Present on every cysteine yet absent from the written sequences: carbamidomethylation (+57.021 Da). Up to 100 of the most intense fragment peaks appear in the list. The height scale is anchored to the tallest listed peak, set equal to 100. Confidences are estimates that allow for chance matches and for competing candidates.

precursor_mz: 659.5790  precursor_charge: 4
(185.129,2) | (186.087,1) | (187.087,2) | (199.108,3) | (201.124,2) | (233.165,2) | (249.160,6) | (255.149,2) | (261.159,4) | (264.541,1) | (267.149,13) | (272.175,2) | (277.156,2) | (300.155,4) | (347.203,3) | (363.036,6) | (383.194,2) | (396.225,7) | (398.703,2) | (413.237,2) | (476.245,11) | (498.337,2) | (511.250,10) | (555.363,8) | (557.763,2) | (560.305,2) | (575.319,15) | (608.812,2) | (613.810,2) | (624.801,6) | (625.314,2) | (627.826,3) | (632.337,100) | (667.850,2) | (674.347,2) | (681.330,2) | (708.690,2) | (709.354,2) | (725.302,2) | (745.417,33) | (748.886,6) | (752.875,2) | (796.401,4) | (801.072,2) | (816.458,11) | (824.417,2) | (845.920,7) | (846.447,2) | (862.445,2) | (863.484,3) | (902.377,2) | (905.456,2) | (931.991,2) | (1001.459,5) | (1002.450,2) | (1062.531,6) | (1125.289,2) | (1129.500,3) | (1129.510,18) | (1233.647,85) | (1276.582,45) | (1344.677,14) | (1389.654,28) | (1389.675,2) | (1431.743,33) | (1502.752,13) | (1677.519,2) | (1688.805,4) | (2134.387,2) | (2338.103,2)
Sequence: YICEHQAVQFLLADMAIGVETAR (prob. 0.99)
Chemical formula: C116H183N31O35S2; Calculated mass: 2634.2934 Da; Precursor neutral mass: 2634.287 Da
Assignments:
| m/z | ion |
|---|---|
| 347.203 | y3 |
| 476.245 | y4 |
| 575.319 | y5 |
| 632.337 | y6 |
| 745.417 | y7 |
| 816.458 | y8 |
| 1062.531 | y10 |
| 277.156 | b2 |
| 902.377 | b7 |
| 1001.459 | b8 |
| 1129.510 | b9 |
| 1276.582 | b10 |
| 1389.654 | b11 |
| 1502.752 | b12 |
| 1688.805 | b14 |
| 249.160 | a2 |
| 185.129 | LA internal |
| 233.165 | FL-CO internal |
| 261.159 | FL internal |
| 300.155 | LAD internal |
| 413.237 | LLAD internal |

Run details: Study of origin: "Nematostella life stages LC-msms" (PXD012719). Organism: Nematostella vectensis. The peptides come from proteins digested with trypsin. The spectra were recorded on Q Exactive. Fragment m/z values are singly charged equivalents where a charge could be assigned, and as recorded otherwise.